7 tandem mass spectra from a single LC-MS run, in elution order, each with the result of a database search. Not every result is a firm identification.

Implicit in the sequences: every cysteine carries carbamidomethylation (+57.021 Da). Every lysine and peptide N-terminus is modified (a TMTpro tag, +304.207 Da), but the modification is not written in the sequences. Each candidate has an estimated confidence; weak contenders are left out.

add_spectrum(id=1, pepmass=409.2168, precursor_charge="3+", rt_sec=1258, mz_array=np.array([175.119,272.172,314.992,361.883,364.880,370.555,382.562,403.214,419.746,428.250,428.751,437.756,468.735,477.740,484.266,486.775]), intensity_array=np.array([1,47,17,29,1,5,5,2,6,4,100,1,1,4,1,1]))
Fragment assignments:
y(1)	175.119
y(2)	272.172
b(6)²⁺	477.740
b(6)-H3PO4²⁺	428.751
b(6)-H2O²⁺	468.735
parent-H2O³⁺	403.214
Top hit: RAPGTS[Phospho]PR (confidence 90%)

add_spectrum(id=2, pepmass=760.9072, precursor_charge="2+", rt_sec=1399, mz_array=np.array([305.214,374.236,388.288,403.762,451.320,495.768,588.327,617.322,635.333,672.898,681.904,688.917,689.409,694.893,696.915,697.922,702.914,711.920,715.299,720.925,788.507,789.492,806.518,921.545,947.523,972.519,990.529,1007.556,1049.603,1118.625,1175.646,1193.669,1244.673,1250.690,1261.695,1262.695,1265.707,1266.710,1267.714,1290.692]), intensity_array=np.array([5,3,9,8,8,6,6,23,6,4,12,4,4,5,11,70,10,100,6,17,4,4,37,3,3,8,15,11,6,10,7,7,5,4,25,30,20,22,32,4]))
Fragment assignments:
y(1)	451.320
y(4)	806.518
y(4)²⁺	403.762
y(5)	921.545
y(6)	1049.603
b(3)	715.299
y(4)-H2O	788.507
y(4)-NH3	789.492
b(3)-H3PO4	617.322
b(6)-H3PO4	972.519
parent-H3PO4²⁺	711.920
whole tag	305.214
Top hit: S[Phospho]QDQARK (confidence 99%)

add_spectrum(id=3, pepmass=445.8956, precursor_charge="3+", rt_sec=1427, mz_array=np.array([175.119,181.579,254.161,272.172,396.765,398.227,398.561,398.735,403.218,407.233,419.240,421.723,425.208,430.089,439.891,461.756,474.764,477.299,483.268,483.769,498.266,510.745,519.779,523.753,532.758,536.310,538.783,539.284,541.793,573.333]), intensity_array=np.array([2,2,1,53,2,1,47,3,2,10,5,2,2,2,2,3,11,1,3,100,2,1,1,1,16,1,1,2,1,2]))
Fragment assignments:
y(1)	175.119
y(2)	272.172
b(2)	477.299
b(4)²⁺	398.735
b(6)²⁺	532.758
y(2)-H2O	254.161
b(6)-H3PO4²⁺	483.769
b(6)-H2O²⁺	523.753
parent-H2O³⁺	439.891
Top hit: TAYRTS[Phospho]PR (confidence 98%)

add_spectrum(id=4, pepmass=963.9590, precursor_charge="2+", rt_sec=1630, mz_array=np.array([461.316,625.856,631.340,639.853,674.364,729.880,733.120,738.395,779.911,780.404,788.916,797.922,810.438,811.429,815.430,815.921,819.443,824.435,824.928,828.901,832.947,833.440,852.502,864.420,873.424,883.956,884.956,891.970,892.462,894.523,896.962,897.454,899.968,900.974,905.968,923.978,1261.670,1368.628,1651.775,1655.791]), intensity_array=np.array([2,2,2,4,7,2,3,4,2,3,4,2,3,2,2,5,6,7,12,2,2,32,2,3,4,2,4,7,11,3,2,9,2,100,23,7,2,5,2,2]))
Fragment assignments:
b(1)	461.316
b(5)	894.523
b(8)²⁺	639.853
b(12)²⁺	873.424
y(12)-H3PO4	1368.628
b(8)-NH3	1261.670
b(8)-NH3²⁺	631.340
b(9)-H3PO4²⁺	674.364
b(10)-H3PO4²⁺	738.395
b(11)-H3PO4²⁺	788.916
b(11)-H2O²⁺	828.901
b(12)-H3PO4²⁺	824.435
b(12)-H2O²⁺	864.420
Top hit: RGGYRQQQS[Phospho]QTAY (confidence 99%)

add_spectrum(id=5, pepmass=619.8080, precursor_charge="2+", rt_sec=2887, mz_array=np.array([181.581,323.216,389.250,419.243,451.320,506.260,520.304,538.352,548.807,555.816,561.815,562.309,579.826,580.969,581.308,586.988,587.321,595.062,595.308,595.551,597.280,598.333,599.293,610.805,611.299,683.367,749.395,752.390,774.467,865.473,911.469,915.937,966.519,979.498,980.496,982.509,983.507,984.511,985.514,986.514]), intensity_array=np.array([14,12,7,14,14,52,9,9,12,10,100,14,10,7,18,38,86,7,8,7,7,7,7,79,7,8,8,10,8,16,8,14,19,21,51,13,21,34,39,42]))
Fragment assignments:
y(3)	389.250
b(2)	520.304
b(3)	683.367
y(6)-H3PO4	749.395
b(4)-H3PO4	752.390
b(5)-H3PO4	865.473
b(6)-H3PO4	966.519
parent-H2O²⁺	610.805
parent-NH3²⁺	611.299
Top hit: SQYS[Phospho]LTR (confidence 98%)

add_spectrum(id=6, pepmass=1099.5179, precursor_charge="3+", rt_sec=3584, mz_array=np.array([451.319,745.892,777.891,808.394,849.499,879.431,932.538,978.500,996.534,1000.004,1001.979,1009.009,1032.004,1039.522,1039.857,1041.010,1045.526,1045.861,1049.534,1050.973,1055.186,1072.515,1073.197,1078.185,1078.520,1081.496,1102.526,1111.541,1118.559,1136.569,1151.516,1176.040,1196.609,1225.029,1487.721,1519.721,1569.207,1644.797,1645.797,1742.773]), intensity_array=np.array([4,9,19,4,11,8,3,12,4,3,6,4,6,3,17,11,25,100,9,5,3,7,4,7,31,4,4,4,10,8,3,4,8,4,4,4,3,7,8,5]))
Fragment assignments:
y(1)	451.319
y(5)	849.499
y(6)	996.534
y(8)	1196.609
y(11)²⁺	777.891
b(5)	808.394
b(6)	879.431
b(7)	978.500
b(8)	1049.534
b(9)	1136.569
b(15)	1742.773
b(18)²⁺	1050.973
y(6)-CH4SO	932.538
y(11)-CH4SO²⁺	745.892
y(17)-H3PO4²⁺	1032.004
y(19)-NH3²⁺	1151.516
b(9)-H2O	1118.559
b(15)-H3PO4	1644.797
b(18)-H3PO4²⁺	1001.979
parent-CH4SO³⁺	1078.185
b(15)-H3PO4 M+1	1645.797
Top hit: CGQSAAVASPGGS[Phospho]IDSRDAEM[Oxidation]PATEK (confidence 50%); alternatively CGQSAAVAS[Phospho]PGGSIDSRDAEM[Oxidation]PATEK (confidence 40%)

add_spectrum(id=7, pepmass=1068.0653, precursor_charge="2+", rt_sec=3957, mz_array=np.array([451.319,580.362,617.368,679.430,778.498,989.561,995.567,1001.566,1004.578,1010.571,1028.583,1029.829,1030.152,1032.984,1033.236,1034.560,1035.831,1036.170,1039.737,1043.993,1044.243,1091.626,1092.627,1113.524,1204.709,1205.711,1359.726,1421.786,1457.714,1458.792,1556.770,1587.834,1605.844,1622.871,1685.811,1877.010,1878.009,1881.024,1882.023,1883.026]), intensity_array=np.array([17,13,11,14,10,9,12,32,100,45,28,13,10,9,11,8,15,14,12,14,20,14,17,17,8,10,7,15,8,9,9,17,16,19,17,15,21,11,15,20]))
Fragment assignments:
y(1)	451.319
y(2)	580.362
y(3)	679.430
y(4)	778.498
y(7)	1091.626
y(8)	1204.709
b(3)-H3PO4	617.368
b(7)-H2O	1113.524
y(7) M+1	1092.627
y(8) M+1	1205.711
Top hit: RSS[Phospho]SELSPEVVEK (confidence 40%); alternatively RS[Phospho]SSELSPEVVEK (confidence 35%); alternatively RSSS[Phospho]ELSPEVVEK (confidence 20%)

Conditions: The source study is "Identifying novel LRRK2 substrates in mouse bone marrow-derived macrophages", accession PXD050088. The analysed material came from Mus musculus. Digestion of the proteins employed trypsin. Fragmentation: CID; instrument: Orbitrap Eclipse.